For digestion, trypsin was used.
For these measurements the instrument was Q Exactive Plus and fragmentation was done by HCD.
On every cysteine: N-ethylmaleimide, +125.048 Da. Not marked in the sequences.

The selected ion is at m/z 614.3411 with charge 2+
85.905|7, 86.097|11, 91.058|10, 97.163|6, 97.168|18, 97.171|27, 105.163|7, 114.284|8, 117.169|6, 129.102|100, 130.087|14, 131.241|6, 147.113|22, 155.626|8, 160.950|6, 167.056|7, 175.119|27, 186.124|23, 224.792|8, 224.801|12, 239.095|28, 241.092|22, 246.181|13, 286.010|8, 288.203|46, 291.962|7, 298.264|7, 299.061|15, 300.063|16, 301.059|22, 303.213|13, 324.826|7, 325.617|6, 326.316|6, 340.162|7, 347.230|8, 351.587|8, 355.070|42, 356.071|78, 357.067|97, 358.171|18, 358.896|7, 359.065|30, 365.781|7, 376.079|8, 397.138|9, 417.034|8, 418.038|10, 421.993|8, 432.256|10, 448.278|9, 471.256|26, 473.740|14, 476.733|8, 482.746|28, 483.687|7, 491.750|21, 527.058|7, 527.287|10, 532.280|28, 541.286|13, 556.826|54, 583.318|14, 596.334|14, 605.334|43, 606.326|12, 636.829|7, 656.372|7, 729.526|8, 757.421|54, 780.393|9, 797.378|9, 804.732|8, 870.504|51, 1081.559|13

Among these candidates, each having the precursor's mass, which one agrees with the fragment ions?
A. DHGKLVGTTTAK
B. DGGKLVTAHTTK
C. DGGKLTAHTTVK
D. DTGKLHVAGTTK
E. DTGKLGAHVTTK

Answer: C, DGGKLTAHTTVK. Matched b and y ions by option: 4 for A, 8 for B, 14 for C, 4 for D and 7 for E.

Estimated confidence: 99%
Labelled peaks:
y1 147.11
y2 246.18
y3 347.23
y4 448.28
y6 656.37
y7 757.42
y8 870.50
y11²⁺ 556.83
b4 358.17
b5 471.26
b8 780.39
b10²⁺ 491.75
b11 1081.56
b11²⁺ 541.29
y1-H2O 129.10
y1-NH3 130.09
b4-H2O 340.16
b10-H2O²⁺ 482.75
b11-H2O²⁺ 532.28
parent-H2O²⁺ 605.33
Imm-L/I 86.10